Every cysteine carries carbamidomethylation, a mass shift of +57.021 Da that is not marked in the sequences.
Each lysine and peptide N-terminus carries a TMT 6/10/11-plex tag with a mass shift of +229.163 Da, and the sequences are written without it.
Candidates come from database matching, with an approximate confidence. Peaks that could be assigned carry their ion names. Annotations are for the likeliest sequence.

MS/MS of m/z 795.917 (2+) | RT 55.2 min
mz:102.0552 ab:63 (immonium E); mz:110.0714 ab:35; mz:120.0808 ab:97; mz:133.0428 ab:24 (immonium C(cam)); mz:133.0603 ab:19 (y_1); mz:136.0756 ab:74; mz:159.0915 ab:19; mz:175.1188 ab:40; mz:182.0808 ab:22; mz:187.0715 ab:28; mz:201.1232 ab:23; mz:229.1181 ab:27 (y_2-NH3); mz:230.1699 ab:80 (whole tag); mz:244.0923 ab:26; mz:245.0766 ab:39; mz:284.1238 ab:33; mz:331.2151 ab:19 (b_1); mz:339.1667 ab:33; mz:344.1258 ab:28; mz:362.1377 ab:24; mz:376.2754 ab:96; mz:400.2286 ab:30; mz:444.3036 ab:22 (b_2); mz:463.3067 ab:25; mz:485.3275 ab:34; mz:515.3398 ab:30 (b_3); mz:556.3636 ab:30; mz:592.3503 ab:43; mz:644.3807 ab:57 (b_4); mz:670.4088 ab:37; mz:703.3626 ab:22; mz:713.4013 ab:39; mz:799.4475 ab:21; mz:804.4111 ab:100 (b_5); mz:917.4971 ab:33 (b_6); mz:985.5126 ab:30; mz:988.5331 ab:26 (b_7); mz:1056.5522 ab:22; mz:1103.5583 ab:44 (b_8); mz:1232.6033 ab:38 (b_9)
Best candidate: TIAECLADELIN
Match probability: 0.99
Cleavages seen: 10 of 11; Protein match: Small ribosomal subunit protein uS7 (RPS5, P46782); Position in protein: 168-179; Taxon: Homo sapiens; Neutral mass: 1589.819 Da; Cleavage: one end was not made by the enzyme; Stretches of unproven order: none

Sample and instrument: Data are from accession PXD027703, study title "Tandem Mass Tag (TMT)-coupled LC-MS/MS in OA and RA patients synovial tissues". Sample origin: Homo sapiens. Conditions of this sample: run type: fraction series; material: synovial tissue; mixed groups: rheumatoid arthritis pools and osteoarthritis pools; extract: high pH reversed-phase peptide fraction. Proteolysis: trypsin. Instrument and fragmentation method: Q Exactive, HCD.